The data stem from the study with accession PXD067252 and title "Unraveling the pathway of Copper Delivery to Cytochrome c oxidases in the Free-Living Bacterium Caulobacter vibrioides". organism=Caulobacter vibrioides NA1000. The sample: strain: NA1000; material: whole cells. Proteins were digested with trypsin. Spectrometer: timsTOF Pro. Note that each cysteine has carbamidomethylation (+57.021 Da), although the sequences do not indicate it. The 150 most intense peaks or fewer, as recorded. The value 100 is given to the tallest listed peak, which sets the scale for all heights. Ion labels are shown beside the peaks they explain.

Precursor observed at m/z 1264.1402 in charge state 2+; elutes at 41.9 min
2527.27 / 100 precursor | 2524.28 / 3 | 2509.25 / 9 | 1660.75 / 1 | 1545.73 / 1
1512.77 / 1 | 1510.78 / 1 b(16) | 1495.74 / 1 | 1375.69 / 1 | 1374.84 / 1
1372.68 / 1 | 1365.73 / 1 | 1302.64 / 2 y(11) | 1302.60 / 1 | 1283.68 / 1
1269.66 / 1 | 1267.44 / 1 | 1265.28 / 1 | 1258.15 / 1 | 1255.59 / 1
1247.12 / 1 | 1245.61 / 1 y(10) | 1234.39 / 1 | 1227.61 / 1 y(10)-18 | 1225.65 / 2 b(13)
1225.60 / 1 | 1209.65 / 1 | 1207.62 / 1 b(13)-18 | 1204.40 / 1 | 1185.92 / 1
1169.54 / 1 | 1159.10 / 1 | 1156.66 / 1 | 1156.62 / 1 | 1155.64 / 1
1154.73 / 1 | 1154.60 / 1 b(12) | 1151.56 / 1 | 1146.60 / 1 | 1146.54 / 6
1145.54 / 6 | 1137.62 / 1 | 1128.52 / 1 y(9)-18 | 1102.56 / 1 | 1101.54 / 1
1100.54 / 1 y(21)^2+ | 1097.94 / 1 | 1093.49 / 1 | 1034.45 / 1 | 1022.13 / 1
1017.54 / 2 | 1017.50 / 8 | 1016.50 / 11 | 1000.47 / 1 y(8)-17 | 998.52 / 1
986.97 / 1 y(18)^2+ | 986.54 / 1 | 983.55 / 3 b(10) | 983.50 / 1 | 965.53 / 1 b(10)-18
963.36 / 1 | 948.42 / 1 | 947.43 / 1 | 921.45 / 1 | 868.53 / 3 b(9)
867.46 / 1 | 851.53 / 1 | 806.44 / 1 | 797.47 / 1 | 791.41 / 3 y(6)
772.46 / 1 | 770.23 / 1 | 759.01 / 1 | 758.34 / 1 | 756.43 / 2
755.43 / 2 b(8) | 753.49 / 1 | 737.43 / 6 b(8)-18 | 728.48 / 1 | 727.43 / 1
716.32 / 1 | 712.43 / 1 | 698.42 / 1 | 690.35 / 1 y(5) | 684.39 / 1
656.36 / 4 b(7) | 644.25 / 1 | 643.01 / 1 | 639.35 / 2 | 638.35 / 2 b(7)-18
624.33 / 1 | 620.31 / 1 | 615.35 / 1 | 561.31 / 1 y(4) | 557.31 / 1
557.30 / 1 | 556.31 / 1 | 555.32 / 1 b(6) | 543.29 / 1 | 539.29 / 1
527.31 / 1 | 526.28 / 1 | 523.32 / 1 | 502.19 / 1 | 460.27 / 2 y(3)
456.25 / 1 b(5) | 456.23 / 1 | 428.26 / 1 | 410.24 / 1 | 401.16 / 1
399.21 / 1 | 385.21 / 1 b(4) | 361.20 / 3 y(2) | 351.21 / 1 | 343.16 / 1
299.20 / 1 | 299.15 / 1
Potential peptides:
  VLDGAVTVLDGNAGVEPQ[Deamidated]TETVWR (0.80)
  anything else (0.20)
Observed mass: 2526.266 Da